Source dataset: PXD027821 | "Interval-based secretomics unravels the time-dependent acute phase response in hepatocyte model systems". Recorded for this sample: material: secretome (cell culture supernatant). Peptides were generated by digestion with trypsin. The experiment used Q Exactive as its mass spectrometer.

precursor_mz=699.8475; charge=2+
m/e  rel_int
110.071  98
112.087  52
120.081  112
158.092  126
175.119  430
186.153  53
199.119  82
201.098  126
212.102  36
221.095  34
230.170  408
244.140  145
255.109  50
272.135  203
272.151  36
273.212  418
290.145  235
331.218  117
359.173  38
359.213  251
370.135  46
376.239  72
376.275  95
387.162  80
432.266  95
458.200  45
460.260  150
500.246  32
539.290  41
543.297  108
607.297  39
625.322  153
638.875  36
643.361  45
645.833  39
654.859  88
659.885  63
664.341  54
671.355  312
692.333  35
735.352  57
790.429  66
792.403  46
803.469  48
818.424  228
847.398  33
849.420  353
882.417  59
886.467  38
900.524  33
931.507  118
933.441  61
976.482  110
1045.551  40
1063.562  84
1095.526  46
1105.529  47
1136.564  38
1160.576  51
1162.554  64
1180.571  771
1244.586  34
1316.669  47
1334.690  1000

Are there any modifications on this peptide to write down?
Yes, the peptide is modified: a TMT 6/10/11-plex tag on the N-terminus and oxidation on M3.

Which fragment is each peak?
y_1 at 175.119, y_2 at 290.145, y_5 at 664.341, y_6 at 792.403, b_1 at 359.213, b_2 at 460.260, b_3 at 607.297, b_4 at 735.352, b_5 at 882.417, y_1-17 at 158.092, y_2-18 at 272.135, y_3-17 at 387.162, y_4-17 at 500.246, y_8-64 at 976.482, b_3-64 at 543.297, b_4-64 at 671.355, b_5-64 at 818.424, b_6-64 at 931.507, b_7-64 at 1045.551, b_8-64 at 1160.576, a_1 at 331.218, a_2 at 432.266, immonium R-17 at 112.087, immonium F at 120.081, tag ion at 230.170

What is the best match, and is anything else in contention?
[+229.1629]-ETM[+15.9949]QFLNDR
Conf.: secure, 99%

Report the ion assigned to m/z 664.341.
The peak at m/z 664.341 belongs to y_5, i.e. the last 5 residues (FLNDR), charge 1+.

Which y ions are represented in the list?
y1, y2, y5 and y6.

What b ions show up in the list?
b1, b2, b3, b4 and b5.